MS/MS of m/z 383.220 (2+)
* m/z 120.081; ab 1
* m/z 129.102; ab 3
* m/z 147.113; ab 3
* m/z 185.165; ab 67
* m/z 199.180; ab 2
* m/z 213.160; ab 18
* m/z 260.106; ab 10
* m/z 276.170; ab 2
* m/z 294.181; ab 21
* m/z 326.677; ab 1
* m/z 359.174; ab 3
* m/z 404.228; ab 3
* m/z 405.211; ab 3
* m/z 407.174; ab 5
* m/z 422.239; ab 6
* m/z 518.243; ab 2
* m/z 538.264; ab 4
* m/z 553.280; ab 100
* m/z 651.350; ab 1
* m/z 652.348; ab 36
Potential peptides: {"LVMQFK": "99%"}
Mods: none
Elemental formula: C36H60N8O8S
Monoisotopic mass: 764.4255 Da
Explained intensity: 97%
Measured neutral mass: 764.425 Da
Residues whose order the peaks leave open: none
Matched peaks:
* m/z 120.081; ab 1; assignment F immonium
* m/z 129.102; ab 3; assignment y1-H2O
* m/z 147.113; ab 3; assignment y1
* m/z 185.165; ab 67; assignment a2
* m/z 199.180; ab 2; assignment n/a
* m/z 213.160; ab 18; assignment b2
* m/z 260.106; ab 10; assignment MQ internal
* m/z 276.170; ab 2; assignment y2-H2O
* m/z 294.181; ab 21; assignment y2
* m/z 326.677; ab 1; assignment y5 2+
* m/z 359.174; ab 3; assignment VMQ internal
* m/z 404.228; ab 3; assignment y3-H2O
* m/z 405.211; ab 3; assignment y3-NH3
* m/z 407.174; ab 5; assignment MQF internal
* m/z 422.239; ab 6; assignment y3
* m/z 518.243; ab 2; assignment n/a
* m/z 538.264; ab 4; assignment n/a
* m/z 553.280; ab 100; assignment y4
* m/z 651.350; ab 1; assignment n/a
* m/z 652.348; ab 36; assignment y5

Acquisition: Sample details: run type: standard. The technique used to fragment the peptides was HCD. The peptides are synthetic standards.